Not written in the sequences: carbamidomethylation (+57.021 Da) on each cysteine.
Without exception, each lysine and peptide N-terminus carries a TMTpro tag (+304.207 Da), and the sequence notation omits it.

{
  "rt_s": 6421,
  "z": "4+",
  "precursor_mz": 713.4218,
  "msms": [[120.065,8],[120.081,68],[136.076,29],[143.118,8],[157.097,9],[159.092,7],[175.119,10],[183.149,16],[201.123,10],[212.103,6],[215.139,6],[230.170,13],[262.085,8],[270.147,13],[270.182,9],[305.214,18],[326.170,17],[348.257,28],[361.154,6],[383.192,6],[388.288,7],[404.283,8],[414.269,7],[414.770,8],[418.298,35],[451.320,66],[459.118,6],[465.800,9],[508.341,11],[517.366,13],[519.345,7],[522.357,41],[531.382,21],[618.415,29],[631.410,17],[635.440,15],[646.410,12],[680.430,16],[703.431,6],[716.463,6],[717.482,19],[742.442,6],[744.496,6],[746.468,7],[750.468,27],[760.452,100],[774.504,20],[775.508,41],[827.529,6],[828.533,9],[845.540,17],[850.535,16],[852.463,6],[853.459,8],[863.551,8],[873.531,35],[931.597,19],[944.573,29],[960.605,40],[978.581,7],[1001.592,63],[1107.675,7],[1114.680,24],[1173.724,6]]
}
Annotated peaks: 451.320 [y1]; 522.357 [y2]; 635.440 [y3]; 750.468 [y4]; 863.551 [y5]; 960.605 [y6]; 1107.675 [y7]; 418.298 [b1]; 531.382 [b2]; 646.410 [b3]; 703.431 [b4]; 760.452 [b5]; 873.531 [b6]; 944.573 [b7]; 1001.592 [b8]; 1114.680 [b9]; 845.540 [y5-H2O]; 742.442 [b5-H2O]; 618.415 [a3]; 157.097 [int(GV)]; 201.123 [int(VT)]; 262.085 [int(TC)]; 270.182 [int(IGV)]; 326.170 [int(PID)]; 361.154 [int(VTC)]; 120.081 [imm. F]; 305.214 [whole tag]
Best candidate: LIN[Deamidated]GGIAGLIGVTCVFPIDLAK
Conf.: very high, 99%
Also possible: none
Mods: deamidation on N3
Mass error: -0.2 ppm
Bond coverage: 16 of 21
Protein match: Mitochondrial glutamate carrier 1 (Slc25a22, A0A0G2K5L2)
Measured neutral mass: 2849.658 Da

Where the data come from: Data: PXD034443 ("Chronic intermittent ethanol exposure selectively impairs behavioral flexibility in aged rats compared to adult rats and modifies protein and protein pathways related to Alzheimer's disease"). The sample was obtained from Rattus norvegicus. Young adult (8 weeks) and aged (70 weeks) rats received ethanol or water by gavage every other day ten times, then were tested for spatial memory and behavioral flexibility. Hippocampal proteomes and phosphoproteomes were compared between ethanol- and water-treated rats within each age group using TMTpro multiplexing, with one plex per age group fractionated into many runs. Recorded for this sample: material: hippocampus; time: young adult (8 weeks old at start); tmt mix: ethanol gavage and water gavage rats; fraction: 22. Protein cleavage by trypsin. Which instrument? Q Exactive HF.